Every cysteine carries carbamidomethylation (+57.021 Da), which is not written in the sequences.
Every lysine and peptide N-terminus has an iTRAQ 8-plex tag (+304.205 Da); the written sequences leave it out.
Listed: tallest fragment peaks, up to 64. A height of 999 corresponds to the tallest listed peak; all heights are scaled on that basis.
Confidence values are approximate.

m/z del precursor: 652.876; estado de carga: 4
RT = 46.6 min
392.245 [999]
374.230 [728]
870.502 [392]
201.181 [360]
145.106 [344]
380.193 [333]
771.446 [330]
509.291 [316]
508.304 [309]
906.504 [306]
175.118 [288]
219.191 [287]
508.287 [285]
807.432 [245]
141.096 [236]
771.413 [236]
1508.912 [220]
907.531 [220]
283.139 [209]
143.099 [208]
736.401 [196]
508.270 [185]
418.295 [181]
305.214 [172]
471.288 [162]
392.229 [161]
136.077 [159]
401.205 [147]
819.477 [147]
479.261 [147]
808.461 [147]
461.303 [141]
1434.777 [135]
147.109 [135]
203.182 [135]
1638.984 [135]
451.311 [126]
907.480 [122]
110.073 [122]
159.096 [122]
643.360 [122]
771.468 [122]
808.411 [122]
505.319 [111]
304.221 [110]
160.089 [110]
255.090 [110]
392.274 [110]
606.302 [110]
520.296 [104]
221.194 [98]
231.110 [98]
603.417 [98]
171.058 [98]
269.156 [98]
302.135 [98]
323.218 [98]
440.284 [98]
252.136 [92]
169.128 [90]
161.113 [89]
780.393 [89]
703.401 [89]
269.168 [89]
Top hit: SPPGQVTEAVKVAIDLGYR
Confidence: 0.99
Modifications: only the fixed ones
Matched intensity: 40%
Bond coverage: 10 of 18
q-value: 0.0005
From protein: Aldo-keto reductase family 1 member B1 (Akr1b1, P45376)
Position in protein: 23-41
Species: Mus musculus
Measured neutral mass: 2607.475 Da
Stretches of unproven order: P2-G4, Q5-V6, A9-K11, I14-D15, L16-Y18
Identified fragments:
392.245	b1
870.502	b6
380.193	int. PPGQ
906.504	y8
175.118	y1
508.287	y4
807.432	y7
1508.912	y11
283.139	int. PGQ
736.401	y6
305.214	intact tag
471.288	b2-18
136.077	immonium Y
401.205	int. VTEA
819.477	y12(2+)
479.261	int. PPGQV
461.303	a2
643.360	b4
302.135	int. TEA
252.136	int. PPG

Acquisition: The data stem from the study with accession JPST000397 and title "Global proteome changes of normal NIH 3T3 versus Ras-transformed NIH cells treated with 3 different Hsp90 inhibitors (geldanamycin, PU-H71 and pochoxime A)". Derived from Mus musculus. Sample conditions: material: cultured fibroblast cells; time: 24 h treatment; medium: DMEM with 10% fetal bovine serum; mixed in run: normal NIH-3T3 and Ras-transformed NIH-3T3 cells treated with vehicle (DMSO), geldanamycin, PU-H71 or pochoxime A. Peptides were produced with trypsin as the protease. The peptides were measured on TripleTOF 5600.